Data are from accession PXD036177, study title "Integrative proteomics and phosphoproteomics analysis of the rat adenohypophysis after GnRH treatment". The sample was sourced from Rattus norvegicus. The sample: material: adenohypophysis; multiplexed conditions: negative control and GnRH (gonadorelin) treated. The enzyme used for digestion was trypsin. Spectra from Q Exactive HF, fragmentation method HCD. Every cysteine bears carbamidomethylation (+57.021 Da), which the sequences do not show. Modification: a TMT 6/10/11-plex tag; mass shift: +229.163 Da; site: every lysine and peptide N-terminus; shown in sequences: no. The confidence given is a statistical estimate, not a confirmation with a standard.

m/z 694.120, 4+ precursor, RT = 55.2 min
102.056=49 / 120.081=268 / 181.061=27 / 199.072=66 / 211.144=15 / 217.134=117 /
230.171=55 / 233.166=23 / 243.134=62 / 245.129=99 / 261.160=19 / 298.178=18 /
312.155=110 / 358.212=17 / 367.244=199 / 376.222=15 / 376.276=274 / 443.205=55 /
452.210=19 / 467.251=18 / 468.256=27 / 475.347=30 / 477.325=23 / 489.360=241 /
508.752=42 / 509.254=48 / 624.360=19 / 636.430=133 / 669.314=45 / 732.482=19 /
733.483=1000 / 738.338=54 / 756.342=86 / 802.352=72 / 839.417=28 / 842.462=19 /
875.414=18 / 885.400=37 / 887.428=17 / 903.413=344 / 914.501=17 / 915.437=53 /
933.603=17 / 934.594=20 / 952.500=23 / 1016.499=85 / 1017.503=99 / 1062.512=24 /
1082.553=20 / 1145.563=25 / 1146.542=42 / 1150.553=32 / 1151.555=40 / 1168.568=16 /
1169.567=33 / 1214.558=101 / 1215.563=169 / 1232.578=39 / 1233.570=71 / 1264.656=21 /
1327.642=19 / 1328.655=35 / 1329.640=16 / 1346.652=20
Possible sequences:
* NDNDNIFLSPLSISTAFAM[+15.9949]TK (90%)
Elemental formula: C117[13C]8H199N27[15N]2O39S
Theoretical neutral mass: 2772.4410 Da
Backbone bonds with an ion: 7 of 20
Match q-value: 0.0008
Precursor neutral mass: 2772.451 Da
Peak annotations:
120.081 immonium F
230.171 whole tag
376.276 y1
477.325 y2
624.360 y3
802.352 b5
842.462 y5
915.437 b6
1062.512 b7
Further peaks fit a co-eluting peptide: M[+15.9949]YESFIESLPFLK, charge 3, m/z 693.38; its peaks: y2 489.360, y3 636.430, b3 669.314, y4 733.483, b4 756.342, b5 903.413, y6 933.603, b6 1016.499, b8 1232.578